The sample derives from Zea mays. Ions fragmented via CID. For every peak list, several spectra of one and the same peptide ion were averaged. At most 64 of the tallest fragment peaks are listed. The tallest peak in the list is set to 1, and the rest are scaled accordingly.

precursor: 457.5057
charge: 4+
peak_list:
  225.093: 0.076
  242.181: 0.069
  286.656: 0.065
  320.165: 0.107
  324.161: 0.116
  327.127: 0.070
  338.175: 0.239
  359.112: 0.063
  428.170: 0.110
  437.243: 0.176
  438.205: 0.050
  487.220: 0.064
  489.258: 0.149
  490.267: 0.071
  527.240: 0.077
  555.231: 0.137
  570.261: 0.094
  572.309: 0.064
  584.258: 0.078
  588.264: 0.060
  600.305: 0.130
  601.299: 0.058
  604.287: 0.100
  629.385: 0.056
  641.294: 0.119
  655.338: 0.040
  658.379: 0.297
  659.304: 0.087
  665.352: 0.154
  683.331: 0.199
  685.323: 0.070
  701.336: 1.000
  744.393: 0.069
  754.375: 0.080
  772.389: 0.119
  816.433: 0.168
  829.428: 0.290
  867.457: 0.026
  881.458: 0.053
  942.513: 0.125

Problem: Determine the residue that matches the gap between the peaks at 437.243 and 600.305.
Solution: For a gap of 163.062, the match is tyrosine (Y), with residue mass 163.063.

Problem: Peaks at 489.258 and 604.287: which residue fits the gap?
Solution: Spacing 115.029 -> aspartate (D), residue mass 115.027.

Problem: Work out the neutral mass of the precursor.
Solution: That works out to 1825.994 Da: (m/z − 1.00728) × 4.

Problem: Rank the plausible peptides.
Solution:
#1 LSHVYTAILKPDNEVK [99%]

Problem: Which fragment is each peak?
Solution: 225.093: int(SH), 242.181: int(LK), 320.165: b3-H2O, 324.161: int(SHV), 327.127: int(PDN), 338.175: b3, 359.112: int(DNE), 437.243: b4, 487.220: int(SHVY), 489.258: y4, 490.267: y4 13C, 555.231: int(PDNEV), 572.309: a5, 600.305: b5, 601.299: b5 13C, 604.287: y5, 683.331: b6-H2O, 744.393: a7, 754.375: b7-H2O, 772.389: b7, 829.428: y7, 867.457: b8-H2O, 942.513: y8

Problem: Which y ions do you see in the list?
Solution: y4, y5, y7 and y8.

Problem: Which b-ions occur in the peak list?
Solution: b3, b4, b5 and b7.

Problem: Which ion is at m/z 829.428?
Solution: That peak, m/z 829.428, is y7: the last 7 residues (KPDNEVK), charge 1+.